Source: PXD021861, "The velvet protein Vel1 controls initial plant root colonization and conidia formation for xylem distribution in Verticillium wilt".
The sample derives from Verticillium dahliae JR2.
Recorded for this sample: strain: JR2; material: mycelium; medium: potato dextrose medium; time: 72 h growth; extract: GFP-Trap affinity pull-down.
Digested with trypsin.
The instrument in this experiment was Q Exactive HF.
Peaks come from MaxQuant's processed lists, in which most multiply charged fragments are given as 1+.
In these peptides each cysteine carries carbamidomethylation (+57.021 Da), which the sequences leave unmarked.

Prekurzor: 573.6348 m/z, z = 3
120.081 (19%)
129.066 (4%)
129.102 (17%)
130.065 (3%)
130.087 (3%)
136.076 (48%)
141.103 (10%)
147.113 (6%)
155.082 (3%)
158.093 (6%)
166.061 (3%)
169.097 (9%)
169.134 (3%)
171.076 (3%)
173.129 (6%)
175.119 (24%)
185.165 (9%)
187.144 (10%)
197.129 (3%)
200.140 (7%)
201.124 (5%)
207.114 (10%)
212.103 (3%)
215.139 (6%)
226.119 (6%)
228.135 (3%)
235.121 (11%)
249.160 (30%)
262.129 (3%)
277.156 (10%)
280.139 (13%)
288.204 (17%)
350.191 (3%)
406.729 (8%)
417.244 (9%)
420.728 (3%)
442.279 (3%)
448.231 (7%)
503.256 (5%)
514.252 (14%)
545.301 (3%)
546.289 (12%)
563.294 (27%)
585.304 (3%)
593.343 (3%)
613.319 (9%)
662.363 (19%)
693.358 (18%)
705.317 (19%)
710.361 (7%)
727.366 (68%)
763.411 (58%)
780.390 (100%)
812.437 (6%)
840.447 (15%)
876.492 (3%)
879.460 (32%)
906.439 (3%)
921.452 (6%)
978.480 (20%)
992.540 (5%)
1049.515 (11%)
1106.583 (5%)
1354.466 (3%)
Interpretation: AAHPHVNIVSFEELR
Match confidence: very high
Intensity explained: 49%
Cleavages seen: 11 of 14
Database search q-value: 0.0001
Source protein: AMP-dependent synthetase/ligase domain-containing protein (BJF96_g2458, A0A2J8CIK2)
Location: 233-247
Species: Verticillium dahliae
Neutral mass: 1717.883 Da
Residues whose order the peaks leave open: A1-H3, P4-H5
Peaks accounted for: y6 = 780.390; b7 = 727.366; y7 = 879.460; y1 = 175.119; F immonium = 120.081; y5 = 693.358; y2 = 288.204; b8 = 840.447; b5 = 514.252; b3 = 280.139; y4 = 546.289; int. HP = 235.121; y3 = 417.244; b6 = 613.319; int. NI-CO = 200.140; int. PHVN = 448.231; y1-NH3 = 158.093; y9 = 1106.583; y8 = 992.540; b3-H2O = 262.129; b8^2 = 420.728; int. NI = 228.135